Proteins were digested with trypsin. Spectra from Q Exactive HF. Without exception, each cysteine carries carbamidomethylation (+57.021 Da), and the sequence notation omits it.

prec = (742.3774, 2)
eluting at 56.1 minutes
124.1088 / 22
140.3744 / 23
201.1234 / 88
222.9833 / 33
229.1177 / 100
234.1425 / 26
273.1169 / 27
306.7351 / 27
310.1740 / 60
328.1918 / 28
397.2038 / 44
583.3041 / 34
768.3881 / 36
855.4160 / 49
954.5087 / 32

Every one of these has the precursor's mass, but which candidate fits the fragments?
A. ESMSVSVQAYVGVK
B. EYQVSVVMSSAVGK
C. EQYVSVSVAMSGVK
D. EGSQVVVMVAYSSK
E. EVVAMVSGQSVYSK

Answer: E

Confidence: very high
Ions assigned: 201.1234: a2+ | 229.1177: b2+ | 234.1425: y2+ | 273.1169: SGQ internal | 310.1740: b3-H2O+ | 328.1918: b3+ | 397.2038: y3+ | 583.3041: y5+ | 768.3881: y7+ | 855.4160: y8+